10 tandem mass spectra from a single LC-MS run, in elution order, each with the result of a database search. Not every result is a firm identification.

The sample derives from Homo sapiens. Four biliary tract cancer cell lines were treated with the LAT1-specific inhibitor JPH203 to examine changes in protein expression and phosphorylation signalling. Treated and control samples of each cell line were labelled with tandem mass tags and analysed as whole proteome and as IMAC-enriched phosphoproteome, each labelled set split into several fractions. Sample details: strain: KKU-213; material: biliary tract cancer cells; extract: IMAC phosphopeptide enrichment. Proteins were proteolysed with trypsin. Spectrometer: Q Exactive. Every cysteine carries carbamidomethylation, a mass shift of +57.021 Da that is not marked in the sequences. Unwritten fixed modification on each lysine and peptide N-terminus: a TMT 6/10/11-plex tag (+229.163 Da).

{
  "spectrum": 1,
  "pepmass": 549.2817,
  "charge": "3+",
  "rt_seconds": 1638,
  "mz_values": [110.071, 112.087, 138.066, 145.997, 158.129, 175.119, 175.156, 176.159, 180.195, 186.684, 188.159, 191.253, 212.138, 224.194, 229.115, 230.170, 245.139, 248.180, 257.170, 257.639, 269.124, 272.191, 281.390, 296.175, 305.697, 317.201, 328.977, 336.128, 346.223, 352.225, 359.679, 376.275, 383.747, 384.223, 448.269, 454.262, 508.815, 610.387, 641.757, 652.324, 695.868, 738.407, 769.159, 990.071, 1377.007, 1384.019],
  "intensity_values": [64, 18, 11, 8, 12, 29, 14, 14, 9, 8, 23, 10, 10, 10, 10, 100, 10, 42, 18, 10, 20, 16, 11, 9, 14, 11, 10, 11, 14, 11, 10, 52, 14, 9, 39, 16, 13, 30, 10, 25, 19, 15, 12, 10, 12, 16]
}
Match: SHT(ph)DERPHK as its M+1 isotope
Assignment confidence: 0.99
Runners-up: none
Assigned peaks: y1 at 376.275 | y2++ at 257.170 | y3 at 610.387 | y3++ at 305.697 | y4++ at 383.747 | y5++ at 448.269 | b1 at 317.201 | b2 at 454.262 | b4-H3PO4 at 652.324 | imm. H at 110.071 | imm. R-NH3 at 112.087 | intact tag at 230.170

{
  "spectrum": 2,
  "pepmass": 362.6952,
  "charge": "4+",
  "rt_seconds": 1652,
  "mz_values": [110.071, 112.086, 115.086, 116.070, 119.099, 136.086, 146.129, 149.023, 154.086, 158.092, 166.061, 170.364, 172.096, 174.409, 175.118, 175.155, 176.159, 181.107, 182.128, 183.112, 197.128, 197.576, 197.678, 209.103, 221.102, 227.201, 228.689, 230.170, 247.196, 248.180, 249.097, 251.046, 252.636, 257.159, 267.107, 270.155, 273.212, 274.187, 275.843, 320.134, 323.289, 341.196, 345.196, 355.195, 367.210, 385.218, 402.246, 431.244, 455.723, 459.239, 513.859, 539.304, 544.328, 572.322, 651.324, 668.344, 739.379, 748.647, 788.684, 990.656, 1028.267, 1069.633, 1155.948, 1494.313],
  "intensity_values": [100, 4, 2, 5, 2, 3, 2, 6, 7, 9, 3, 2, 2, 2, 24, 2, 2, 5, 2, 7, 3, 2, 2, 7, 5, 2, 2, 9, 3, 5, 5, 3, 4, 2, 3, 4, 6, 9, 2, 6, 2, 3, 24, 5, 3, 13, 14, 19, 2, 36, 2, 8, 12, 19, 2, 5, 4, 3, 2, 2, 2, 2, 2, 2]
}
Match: DNIHAEHQVR
Assignment confidence: 0.99
Runners-up: none
Assigned peaks: y1 at 175.118 | y2 at 274.187 | y3 at 402.246 | y4 at 539.304 | y4++ at 270.155 | y5 at 668.344 | y6 at 739.379 | b1 at 345.196 | b2 at 459.239 | b3 at 572.322 | b4++ at 355.195 | y1-NH3 at 158.092 | y2-NH3 at 257.159 | y3-NH3 at 385.218 | y5-NH3 at 651.324 | a2 at 431.244 | a3 at 544.328 | internal HA-CO at 181.107 | internal HA at 209.103 | internal EH-H2O at 249.097 | internal EH at 267.107 | imm. H at 110.071 | imm. R-NH3 at 112.086 | intact tag at 230.170

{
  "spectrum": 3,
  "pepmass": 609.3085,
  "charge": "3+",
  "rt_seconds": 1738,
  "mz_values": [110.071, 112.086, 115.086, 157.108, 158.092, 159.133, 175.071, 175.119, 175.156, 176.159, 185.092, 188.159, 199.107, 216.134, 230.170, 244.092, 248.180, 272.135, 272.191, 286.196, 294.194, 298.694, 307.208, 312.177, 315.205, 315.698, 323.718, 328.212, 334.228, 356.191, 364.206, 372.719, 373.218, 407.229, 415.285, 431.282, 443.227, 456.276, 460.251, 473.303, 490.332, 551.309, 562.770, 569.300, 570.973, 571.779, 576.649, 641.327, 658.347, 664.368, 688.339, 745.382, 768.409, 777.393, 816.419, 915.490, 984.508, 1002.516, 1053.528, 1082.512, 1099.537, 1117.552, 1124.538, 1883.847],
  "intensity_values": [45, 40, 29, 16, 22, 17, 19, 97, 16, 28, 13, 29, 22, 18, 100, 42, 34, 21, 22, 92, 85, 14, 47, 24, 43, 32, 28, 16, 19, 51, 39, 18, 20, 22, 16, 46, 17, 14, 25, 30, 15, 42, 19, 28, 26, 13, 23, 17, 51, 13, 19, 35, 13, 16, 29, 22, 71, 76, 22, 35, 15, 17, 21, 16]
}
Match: SRRN(deam)S(ph)VASPTSPTR
Assignment confidence: 0.90
Runners-up: none
Assigned peaks: y1 at 175.119 | y3 at 373.218 | y4 at 460.251 | y6 at 658.347 | y7 at 745.382 | y8 at 816.419 | y9 at 915.490 | b2 at 473.303 | b3++ at 315.205 | b4++ at 372.719 | y1-H2O at 157.108 | y1-NH3 at 158.092 | y3-NH3 at 356.191 | y4-NH3 at 443.227 | y6-NH3 at 641.327 | y10-H3PO4 at 984.508 | y11-H3PO4 at 1099.537 | b2-NH3 at 456.276 | b4-NH3++ at 364.206 | b5-H3PO4++ at 407.229 | precursor-H3PO4+++ at 576.649 | imm. R-NH3 at 112.086 | intact tag at 230.170

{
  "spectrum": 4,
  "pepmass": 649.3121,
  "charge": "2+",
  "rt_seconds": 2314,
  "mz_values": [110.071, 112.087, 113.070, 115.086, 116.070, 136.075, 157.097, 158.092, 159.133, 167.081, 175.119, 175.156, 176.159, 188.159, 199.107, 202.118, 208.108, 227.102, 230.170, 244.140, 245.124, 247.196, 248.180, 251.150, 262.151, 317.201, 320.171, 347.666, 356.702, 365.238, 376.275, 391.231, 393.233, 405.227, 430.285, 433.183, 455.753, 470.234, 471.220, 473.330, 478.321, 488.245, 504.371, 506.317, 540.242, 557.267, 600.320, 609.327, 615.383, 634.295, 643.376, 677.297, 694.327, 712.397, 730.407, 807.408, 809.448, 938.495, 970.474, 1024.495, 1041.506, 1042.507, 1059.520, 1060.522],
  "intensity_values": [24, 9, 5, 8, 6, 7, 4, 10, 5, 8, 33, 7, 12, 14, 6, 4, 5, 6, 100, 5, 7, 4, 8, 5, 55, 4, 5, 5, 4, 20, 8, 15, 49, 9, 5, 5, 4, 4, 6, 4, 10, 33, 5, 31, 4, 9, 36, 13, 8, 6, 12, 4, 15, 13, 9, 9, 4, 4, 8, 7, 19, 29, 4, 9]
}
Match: YLHS(ph)PESR
Assignment confidence: 0.99
Runners-up: none
Assigned peaks: y1 at 175.119 | y2 at 262.151 | y4 at 488.245 | b1 at 393.233 | b2 at 506.317 | b3 at 643.376 | y1-NH3 at 158.092 | y2-H2O at 244.140 | y2-NH3 at 245.124 | y4-H2O at 470.234 | y4-NH3 at 471.220 | y5-H3PO4 at 557.267 | y6-H3PO4 at 694.327 | y6-H3PO4++ at 347.666 | y7-H3PO4 at 807.408 | b4-H3PO4 at 712.397 | b4-H3PO4++ at 356.702 | b5-H3PO4 at 809.448 | b5-H3PO4++ at 405.227 | b6-H3PO4 at 938.495 | a1 at 365.238 | a2 at 478.321 | a3 at 615.383 | precursor-H3PO4++ at 600.320 | internal PE-CO at 199.107 | internal PE at 227.102 | internal LH at 251.150 | imm. H at 110.071 | imm. R-NH3 at 112.087 | imm. Y at 136.075 | intact tag at 230.170

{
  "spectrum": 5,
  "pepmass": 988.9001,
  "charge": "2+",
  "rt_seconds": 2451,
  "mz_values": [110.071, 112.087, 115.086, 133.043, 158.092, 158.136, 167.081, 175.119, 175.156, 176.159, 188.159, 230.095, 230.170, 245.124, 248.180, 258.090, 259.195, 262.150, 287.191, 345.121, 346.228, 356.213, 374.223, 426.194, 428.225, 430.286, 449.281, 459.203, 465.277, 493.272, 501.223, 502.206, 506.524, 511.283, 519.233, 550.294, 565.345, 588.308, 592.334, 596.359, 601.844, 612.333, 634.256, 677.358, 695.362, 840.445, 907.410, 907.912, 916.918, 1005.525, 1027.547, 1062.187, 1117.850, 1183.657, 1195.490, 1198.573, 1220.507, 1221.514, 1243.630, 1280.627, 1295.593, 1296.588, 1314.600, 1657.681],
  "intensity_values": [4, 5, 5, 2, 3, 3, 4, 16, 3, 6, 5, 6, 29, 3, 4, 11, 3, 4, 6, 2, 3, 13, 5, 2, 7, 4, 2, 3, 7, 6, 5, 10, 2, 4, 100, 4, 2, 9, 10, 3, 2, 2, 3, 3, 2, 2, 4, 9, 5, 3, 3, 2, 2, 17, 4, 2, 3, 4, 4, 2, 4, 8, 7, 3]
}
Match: GSHTM(ox)LCT(ph)EDPCSR as its M+1 isotope
Assignment confidence: 0.85
Runners-up: GSHT(ph)M(ox)LCTEDPCSR as its M+1 isotope, 0.10
Assigned peaks for the leading candidate: y1 at 175.119 | y2 at 262.150 | y4 at 519.233 | y5 at 634.256 | b1 at 287.191 | b2 at 374.223 | b3 at 511.283 | b4 at 612.333 | y1-NH3 at 158.092 | y2-NH3 at 245.124 | y4-H2O at 501.223 | y4-NH3 at 502.206 | b2-H2O at 356.213 | b3-H2O at 493.272 | b5-CH4SO at 695.362 | b8-H2O at 1195.490 | a1 at 259.195 | a2 at 346.228 | internal PC-CO at 230.095 | internal PC at 258.090 | internal PCS at 345.121 | imm. H at 110.071 | imm. R-NH3 at 112.087 | imm. C(cam) at 133.043 | intact tag at 230.170

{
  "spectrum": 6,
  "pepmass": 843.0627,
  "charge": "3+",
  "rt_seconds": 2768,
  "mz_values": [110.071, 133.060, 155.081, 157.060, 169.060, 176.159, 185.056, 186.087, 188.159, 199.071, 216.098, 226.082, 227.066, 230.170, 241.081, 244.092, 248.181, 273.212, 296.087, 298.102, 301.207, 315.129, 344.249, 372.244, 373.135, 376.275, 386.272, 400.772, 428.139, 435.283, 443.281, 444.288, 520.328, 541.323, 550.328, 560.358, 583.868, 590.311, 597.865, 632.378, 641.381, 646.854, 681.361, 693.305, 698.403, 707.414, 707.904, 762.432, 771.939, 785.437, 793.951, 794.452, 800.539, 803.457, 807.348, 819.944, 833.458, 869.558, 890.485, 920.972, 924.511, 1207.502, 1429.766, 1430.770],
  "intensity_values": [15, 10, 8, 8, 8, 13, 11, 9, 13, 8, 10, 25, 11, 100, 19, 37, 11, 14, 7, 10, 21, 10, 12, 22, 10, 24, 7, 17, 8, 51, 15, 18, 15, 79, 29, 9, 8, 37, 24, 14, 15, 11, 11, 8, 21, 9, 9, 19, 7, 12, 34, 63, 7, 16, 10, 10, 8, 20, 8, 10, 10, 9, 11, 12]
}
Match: AAAKS(ph)PDLSNQNSDQANEE
Assignment confidence: 0.70
Runners-up: something unlisted, 0.30
Assigned peaks: b1 at 301.207 | b2 at 372.244 | b3 at 443.281 | b4 at 800.539 | b4++ at 400.772 | b7++ at 590.311 | b8++ at 646.854 | y3-H2O at 373.135 | b5-H3PO4 at 869.558 | b5-H3PO4++ at 435.283 | b7-H3PO4++ at 541.323 | b8-H3PO4++ at 597.865 | b9-H3PO4++ at 641.381 | b9-H2O++ at 681.361 | b10-H3PO4++ at 698.403 | b11-H3PO4++ at 762.432 | a1 at 273.212 | a2 at 344.249 | internal DQA at 315.129 | intact tag at 230.170

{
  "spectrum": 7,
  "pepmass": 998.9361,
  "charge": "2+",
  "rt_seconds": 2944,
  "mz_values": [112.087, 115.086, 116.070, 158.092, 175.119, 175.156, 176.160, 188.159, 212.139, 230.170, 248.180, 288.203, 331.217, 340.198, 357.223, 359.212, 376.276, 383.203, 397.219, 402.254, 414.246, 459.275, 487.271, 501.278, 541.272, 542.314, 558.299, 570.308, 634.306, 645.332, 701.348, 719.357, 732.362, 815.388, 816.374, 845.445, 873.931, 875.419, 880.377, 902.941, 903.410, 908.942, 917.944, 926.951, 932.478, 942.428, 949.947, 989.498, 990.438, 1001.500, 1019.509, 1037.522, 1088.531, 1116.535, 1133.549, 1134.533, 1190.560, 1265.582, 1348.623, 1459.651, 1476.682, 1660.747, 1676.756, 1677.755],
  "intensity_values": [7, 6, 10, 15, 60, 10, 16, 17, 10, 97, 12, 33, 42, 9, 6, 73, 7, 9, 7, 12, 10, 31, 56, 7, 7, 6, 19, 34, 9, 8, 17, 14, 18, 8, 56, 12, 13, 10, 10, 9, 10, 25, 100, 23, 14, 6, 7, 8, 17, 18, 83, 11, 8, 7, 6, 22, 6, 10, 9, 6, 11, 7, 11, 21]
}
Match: EQM(ox)MNSSISSGSGS(ph)LR as its M+1 isotope
Assignment confidence: 0.90
Runners-up: none
Assigned peaks: y1 at 175.119 | y2 at 288.203 | b1 at 359.212 | b2 at 487.271 | b3 at 634.306 | y1-NH3 at 158.092 | y3-H3PO4 at 357.223 | y4-H3PO4 at 414.246 | y5-H3PO4 at 501.278 | y6-H3PO4 at 558.299 | y7-H3PO4 at 645.332 | y8-H3PO4 at 732.362 | y9-H3PO4 at 845.445 | y10-H3PO4 at 932.478 | y11-H3PO4 at 1019.509 | y12-H3PO4 at 1133.549 | b3-CH4SO at 570.308 | b4-CH4SO at 701.348 | b5-CH4SO at 815.388 | a1 at 331.217 | a2 at 459.275 | imm. R-NH3 at 112.087 | intact tag at 230.170

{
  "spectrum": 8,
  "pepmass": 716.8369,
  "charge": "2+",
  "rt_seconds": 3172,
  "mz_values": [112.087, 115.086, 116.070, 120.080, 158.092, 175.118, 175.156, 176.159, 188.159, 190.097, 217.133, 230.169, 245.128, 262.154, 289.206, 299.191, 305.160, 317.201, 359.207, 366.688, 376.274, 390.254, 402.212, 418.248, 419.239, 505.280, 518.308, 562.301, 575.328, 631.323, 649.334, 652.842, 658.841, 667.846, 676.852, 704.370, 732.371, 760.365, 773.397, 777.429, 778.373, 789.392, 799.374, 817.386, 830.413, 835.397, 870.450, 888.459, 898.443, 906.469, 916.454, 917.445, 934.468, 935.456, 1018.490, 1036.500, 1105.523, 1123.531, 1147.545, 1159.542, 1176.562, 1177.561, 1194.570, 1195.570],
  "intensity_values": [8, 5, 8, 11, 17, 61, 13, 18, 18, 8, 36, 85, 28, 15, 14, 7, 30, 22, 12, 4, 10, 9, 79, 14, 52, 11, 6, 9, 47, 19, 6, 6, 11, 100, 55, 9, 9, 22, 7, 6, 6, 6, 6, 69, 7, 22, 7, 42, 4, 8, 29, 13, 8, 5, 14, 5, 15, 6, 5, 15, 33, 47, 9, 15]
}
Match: STSGS(ph)EGVPFR
Assignment confidence: 0.99
Runners-up: none
Assigned peaks: y1 at 175.118 | y3 at 419.239 | y4 at 518.308 | y5 at 575.328 | y6 at 704.370 | b1 at 317.201 | b2 at 418.248 | b3 at 505.280 | b4 at 562.301 | y1-NH3 at 158.092 | y2-NH3 at 305.160 | y3-NH3 at 402.212 | y7-H3PO4 at 773.397 | y8-H3PO4 at 830.413 | y9-H3PO4 at 917.445 | y10-H3PO4 at 1018.490 | b5-H3PO4 at 631.323 | b6-H3PO4 at 760.365 | b7-H3PO4 at 817.386 | b8-H3PO4 at 916.454 | a1 at 289.206 | a2 at 390.254 | precursor-H3PO4++ at 667.846 | internal PF-CO at 217.133 | internal PF at 245.128 | imm. R-NH3 at 112.087 | imm. F at 120.080 | intact tag at 230.169

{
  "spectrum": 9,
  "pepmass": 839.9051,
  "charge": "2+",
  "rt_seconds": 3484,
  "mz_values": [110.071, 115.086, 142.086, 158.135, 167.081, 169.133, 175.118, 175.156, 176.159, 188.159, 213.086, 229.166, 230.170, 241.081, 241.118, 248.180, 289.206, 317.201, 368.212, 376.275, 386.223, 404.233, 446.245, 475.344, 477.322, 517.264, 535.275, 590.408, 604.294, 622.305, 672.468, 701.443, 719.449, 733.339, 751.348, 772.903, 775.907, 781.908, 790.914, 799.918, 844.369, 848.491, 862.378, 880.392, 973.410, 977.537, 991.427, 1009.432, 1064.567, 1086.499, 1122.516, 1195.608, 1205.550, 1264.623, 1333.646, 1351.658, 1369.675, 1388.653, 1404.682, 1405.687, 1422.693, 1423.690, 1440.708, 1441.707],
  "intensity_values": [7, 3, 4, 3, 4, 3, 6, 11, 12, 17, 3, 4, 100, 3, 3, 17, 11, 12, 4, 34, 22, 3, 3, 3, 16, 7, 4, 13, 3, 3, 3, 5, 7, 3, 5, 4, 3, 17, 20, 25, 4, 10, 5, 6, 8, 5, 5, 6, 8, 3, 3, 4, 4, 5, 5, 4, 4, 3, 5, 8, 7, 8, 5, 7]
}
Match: SS(ph)MSEEELTK
Assignment confidence: 0.70
Runners-up: SSMS(ph)EEELTK, 0.30
Assigned peaks for the leading candidate: y1 at 376.275 | y2 at 477.322 | y3 at 590.408 | y4 at 719.449 | y5 at 848.491 | y6 at 977.537 | y7 at 1064.567 | y8 at 1195.608 | b1 at 317.201 | y4-H2O at 701.443 | y9-H3PO4 at 1264.623 | b2-H3PO4 at 386.223 | b3-H3PO4 at 517.264 | b4-H3PO4 at 604.294 | b5-H3PO4 at 733.339 | b6-H3PO4 at 862.378 | b7-H3PO4 at 991.427 | b9-H3PO4 at 1205.550 | a1 at 289.206 | precursor-H3PO4++ at 790.914 | intact tag at 230.170

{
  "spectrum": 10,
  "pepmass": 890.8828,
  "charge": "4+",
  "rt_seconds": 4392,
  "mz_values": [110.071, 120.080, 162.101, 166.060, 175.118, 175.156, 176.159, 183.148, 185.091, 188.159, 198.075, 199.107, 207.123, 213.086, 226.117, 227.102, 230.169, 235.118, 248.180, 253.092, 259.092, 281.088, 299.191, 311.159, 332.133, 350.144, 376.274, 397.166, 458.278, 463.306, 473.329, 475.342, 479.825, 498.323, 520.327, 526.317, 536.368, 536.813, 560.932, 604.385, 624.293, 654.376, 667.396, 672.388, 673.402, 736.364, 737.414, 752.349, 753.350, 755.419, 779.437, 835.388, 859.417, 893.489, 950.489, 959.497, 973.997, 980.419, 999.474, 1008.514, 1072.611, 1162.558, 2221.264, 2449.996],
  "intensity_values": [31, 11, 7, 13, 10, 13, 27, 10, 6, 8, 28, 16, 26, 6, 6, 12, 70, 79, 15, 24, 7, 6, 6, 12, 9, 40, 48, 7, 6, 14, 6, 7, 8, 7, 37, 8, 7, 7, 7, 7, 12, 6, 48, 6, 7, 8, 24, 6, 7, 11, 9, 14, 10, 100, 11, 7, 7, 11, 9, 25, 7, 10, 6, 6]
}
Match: S(ph)GGLQT(ph)PECLS(ph)REGS(ph)PIPHDPEFGSK
Assignment confidence: 0.90
Runners-up: none
Assigned peaks: y1 at 376.274 | y2 at 463.306 | y3 at 520.327 | y4 at 667.396 | y6 at 893.489 | y7 at 1008.514 | b1 at 397.166 | b4 at 624.293 | b5 at 752.349 | b4-H3PO4 at 526.317 | b5-H3PO4 at 654.376 | b6-H3PO4 at 835.388 | internal PHD at 350.144 | imm. H at 110.071 | imm. F at 120.080 | intact tag at 230.169